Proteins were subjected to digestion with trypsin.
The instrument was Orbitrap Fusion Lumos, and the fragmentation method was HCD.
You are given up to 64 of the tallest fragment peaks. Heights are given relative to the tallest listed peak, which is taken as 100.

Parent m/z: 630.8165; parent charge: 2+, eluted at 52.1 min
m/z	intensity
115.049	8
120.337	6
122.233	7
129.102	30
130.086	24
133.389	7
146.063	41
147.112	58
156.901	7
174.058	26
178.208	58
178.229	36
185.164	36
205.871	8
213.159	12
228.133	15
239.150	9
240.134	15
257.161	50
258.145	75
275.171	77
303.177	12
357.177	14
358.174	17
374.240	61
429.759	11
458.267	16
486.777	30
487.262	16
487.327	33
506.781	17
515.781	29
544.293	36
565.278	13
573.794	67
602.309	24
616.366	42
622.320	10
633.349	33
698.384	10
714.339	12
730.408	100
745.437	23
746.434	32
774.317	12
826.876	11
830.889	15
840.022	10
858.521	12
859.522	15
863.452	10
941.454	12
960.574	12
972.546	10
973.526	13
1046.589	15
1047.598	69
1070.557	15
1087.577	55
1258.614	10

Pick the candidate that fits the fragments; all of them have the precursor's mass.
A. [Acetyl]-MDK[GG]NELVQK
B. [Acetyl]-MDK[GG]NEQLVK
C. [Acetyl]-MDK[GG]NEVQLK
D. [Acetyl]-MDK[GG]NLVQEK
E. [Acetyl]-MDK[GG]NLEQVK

A, peptide [Acetyl]-MDK[GG]NELVQK.

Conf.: almost certain
Fragment matches: 129.102 is y1-H2O, 130.086 is y1-NH3, 146.063 is a1, 147.112 is y1, 174.058 is b1, 185.164 is internal LV-CO, 213.159 is internal LV, 228.133 is internal VQ, 257.161 is y2-H2O, 258.145 is y2-NH3, 275.171 is y2, 357.177 is internal NEL, 358.174 is internal DK[GG], 374.240 is y3, 486.777 is y7²⁺, 487.327 is y4, 544.293 is y8²⁺, 616.366 is y5, 730.408 is y6, 774.317 is b5, 972.546 is y7, 1070.557 is y8-NH3, 1087.577 is y8